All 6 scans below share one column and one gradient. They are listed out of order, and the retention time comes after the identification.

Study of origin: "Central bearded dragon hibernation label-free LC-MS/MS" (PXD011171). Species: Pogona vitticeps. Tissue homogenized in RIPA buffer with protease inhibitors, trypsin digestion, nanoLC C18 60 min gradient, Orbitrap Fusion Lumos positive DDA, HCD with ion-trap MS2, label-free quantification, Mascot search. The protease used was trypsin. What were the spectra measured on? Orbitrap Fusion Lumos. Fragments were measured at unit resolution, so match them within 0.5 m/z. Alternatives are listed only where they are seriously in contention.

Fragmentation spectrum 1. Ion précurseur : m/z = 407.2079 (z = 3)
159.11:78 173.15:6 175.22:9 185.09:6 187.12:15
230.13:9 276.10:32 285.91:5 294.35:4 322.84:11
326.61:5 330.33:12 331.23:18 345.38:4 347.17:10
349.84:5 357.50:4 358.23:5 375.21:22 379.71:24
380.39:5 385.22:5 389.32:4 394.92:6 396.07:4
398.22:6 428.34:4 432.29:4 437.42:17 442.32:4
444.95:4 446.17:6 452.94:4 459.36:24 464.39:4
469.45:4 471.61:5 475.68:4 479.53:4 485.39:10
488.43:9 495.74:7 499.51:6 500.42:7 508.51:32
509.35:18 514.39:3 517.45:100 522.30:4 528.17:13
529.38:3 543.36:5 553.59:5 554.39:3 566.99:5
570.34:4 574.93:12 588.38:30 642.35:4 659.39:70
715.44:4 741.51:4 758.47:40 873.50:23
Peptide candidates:
- SVC[Carbamidomethyl]DVAEKGVR - 0.99
Peak identities: 159.11 [a2], 175.22 [y1], 187.12 [b2], 230.13 [y4^2+], 330.33 [y6^2+], 331.23 [y3], 347.17 [b3], 379.71 [y7^2+], 437.42 [y8^2+], 442.32 [y4-NH3], 459.36 [y4], 508.51 [y9-H2O^2+], 517.45 [y9^2+], 566.99 [y10^2+], 570.34 [y5-H2O], 588.38 [y5], 659.39 [y6], 758.47 [y7], 873.50 [y8]
Elution time: 35.6 minutes

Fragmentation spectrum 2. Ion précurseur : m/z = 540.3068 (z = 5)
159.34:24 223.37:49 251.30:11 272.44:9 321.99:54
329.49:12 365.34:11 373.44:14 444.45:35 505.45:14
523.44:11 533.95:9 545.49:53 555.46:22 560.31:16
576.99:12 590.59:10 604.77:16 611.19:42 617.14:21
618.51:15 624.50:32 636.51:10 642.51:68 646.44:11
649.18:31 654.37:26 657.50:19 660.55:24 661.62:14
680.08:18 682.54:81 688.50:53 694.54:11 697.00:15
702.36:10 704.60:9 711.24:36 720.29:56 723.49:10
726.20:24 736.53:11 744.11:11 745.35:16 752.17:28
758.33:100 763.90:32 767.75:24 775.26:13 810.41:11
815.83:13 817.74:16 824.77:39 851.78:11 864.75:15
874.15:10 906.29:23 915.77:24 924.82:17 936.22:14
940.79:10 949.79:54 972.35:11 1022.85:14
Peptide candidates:
- SASYNLTLTLQKSKRPAPVPTATPR - 0.99
Peak identities: 159.34 [b2], 272.44 [y2], 321.99 [y6^2+], 373.44 [y3], 444.45 [y4], 505.45 [b5-H2O], 523.44 [b5], 545.49 [y5], 617.14 [y17^3+], 618.51 [b6-H2O], 636.51 [b6], 642.51 [y6], 688.50 [y19^3+], 704.60 [b13^2+], 723.49 [y7-H2O], 726.20 [y20^3+], 763.90 [y21^3+], 817.74 [y15^2+], 874.15 [y16^2+], 924.82 [y17^2+]
Elution time: 46.5 minutes

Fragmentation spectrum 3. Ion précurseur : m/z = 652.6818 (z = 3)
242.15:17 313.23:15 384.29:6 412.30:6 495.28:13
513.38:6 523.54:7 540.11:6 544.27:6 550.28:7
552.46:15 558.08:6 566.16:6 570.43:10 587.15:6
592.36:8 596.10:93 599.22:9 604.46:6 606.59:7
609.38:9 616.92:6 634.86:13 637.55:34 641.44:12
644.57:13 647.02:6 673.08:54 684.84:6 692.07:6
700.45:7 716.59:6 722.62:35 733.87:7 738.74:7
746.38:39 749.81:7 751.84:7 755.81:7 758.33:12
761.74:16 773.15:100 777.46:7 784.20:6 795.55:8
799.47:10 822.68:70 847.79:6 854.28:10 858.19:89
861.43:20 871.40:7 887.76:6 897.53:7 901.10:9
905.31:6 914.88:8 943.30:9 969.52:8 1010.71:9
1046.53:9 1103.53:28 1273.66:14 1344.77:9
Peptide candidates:
- AGIAVTVAGLGGKDPVQC[Carbamidomethyl]SR - 0.99
Peak identities: 242.15 [b3], 313.23 [b4], 384.29 [a5], 412.30 [b5], 495.28 [b6-H2O or y8^2+], 513.38 [b6], 550.28 [y4], 552.46 [y10^2+], 637.55 [y12^2+], 673.08 [y13^2+], 722.62 [y14^2+], 746.38 [y6], 773.15 [y15^2+], 822.68 [y16^2+], 858.19 [y17^2+], 861.43 [y7], 943.30 [y19^2+], 1046.53 [y9], 1103.53 [y10], 1273.66 [y12], 1344.77 [y13]
Elution time: 51.2 minutes

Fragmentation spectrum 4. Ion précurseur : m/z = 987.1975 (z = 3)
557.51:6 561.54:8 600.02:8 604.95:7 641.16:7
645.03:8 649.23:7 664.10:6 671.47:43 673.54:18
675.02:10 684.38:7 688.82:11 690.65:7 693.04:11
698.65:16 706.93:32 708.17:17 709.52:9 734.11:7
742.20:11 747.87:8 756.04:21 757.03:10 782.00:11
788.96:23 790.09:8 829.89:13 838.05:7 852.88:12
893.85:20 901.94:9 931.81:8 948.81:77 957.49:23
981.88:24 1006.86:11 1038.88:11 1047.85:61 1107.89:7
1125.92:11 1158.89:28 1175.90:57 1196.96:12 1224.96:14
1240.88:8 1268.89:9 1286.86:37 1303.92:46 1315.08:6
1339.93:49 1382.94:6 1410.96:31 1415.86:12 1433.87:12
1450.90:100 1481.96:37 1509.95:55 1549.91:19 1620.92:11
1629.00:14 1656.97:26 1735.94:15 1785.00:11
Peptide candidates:
- GIVRKINAEGSVDAVFQQVC[Carbamidomethyl]TQLDALK - 0.99
Peak identities: 852.88 [b8], 931.81 [y8-NH3], 948.81 [y8], 957.49 [b18^2+], 1006.86 [b19^2+], 1038.88 [b10], 1047.85 [y9], 1107.89 [b11-H2O], 1125.92 [b11], 1158.89 [y10-NH3], 1175.90 [y10], 1196.96 [a12], 1224.96 [b12], 1286.86 [y11-NH3], 1303.92 [y11], 1339.93 [b13], 1410.96 [b14], 1433.87 [y12-NH3], 1450.90 [y12], 1509.95 [b15], 1549.91 [y13], 1620.92 [y14], 1656.97 [b16], 1735.94 [y15], 1785.00 [b17]
Elution time: 69.7 minutes

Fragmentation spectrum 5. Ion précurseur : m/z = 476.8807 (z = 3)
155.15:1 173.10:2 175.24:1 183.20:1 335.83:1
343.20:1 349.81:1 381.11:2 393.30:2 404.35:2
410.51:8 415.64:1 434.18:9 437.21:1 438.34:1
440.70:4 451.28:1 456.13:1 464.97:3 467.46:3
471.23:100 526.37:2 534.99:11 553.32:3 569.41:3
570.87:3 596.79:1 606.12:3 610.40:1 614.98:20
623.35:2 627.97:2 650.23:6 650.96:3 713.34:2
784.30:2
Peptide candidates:
- EAC[Carbamidomethyl]KRAC[Carbamidomethyl]C[Carbamidomethyl]FAR - 0.99
Peak identities: 173.10 [a2], 393.30 [y3], 410.51 [y9^3+], 434.18 [y10^3+], 534.99 [y8^2+], 553.32 [y4], 614.98 [y9^2+], 650.23 [y10^2+], 713.34 [y5], 784.30 [y6]
Elution time: 31.0 minutes

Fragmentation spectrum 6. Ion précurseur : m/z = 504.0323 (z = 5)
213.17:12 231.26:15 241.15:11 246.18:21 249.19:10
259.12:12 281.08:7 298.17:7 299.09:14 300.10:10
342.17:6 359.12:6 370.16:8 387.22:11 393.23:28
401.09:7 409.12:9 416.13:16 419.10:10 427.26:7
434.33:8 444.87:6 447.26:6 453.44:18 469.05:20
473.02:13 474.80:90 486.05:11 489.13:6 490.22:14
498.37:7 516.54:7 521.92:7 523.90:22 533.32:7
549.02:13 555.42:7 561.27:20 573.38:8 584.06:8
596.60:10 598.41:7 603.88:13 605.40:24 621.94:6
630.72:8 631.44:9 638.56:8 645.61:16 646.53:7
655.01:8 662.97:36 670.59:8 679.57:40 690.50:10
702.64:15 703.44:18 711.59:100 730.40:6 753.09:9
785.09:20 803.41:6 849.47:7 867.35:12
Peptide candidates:
- MNFPAEEEFPDLTKHNNHM[Oxidation]AK - 0.98
Peak identities: 246.18 [b2], 393.23 [b3], 434.33 [y7^2+], 474.80 [y12^3+ or b8^2+], 490.22 [b4], 498.37 [y8^2+], 523.90 [y13^3+], 549.02 [y9^2+], 561.27 [b5], 605.40 [y10^2+], 662.97 [y11^2+], 690.50 [b6], 711.59 [y12^2+], 730.40 [y6], 785.09 [y13^2+], 867.35 [y7]
Elution time: 51.2 minutes